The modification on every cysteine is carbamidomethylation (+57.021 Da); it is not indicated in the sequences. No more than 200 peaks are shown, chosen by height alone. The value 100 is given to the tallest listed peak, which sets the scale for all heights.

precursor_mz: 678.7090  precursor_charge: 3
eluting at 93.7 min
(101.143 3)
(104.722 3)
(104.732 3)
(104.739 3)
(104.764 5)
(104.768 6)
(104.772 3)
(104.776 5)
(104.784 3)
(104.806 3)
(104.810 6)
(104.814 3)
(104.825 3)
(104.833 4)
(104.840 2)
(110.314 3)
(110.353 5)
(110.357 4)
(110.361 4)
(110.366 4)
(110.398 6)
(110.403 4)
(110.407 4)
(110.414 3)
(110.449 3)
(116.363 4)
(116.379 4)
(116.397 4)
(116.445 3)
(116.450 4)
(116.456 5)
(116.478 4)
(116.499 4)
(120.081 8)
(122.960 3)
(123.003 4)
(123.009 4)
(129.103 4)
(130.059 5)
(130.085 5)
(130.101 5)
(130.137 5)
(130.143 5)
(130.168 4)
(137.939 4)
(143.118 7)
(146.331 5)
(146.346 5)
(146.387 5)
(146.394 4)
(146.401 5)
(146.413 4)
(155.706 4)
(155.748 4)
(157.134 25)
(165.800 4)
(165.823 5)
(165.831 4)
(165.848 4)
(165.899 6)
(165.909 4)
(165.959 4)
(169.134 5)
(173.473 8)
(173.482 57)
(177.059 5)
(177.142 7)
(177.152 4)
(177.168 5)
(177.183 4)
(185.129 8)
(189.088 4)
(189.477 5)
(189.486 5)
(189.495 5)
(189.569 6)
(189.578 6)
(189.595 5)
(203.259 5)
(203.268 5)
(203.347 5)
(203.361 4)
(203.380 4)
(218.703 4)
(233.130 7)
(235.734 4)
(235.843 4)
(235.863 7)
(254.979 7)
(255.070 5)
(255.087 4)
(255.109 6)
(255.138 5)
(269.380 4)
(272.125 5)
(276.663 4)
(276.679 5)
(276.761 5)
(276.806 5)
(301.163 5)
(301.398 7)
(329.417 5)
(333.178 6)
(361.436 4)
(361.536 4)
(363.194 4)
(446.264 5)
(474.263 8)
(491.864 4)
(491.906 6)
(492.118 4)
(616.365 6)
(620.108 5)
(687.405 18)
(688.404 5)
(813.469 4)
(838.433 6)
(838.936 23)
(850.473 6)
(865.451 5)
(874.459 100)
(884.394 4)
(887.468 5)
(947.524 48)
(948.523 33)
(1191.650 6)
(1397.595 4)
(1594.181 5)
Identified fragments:
y1-H2O+: 129.103
y1-NH3+: 130.085
b2+: 189.088
b3-H2O+: 272.125
y3+: 333.178
y4+: 446.264
b5+: 474.263
y6+: 616.365
y7+: 687.405
y7+ isotope: 688.404
y8+: 850.473
y9+: 947.524
y9+ isotope: 948.523
Rank 1: TSTLALTNATLPYAVALADK
Reliability: highly likely, 90%
Modified residues: none
Elemental formula: C91H152N22O30
Monoisotopic mass: 2033.1045 Da
Precursor mass error: +0.3 ppm
Matched intensity: 18%
Bond coverage: 8 of 19
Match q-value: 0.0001
Residues whose order the peaks leave open: T1-S2, T3-A5, L6-L11, V15-A16, A18-K20

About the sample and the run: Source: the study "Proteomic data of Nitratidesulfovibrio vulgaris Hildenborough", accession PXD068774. Organism(s): Nitratidesulfovibrio vulgaris str. Hildenborough. The enzyme used for digestion was trypsin. MS/MS on Orbitrap Fusion, fragmentation by HCD.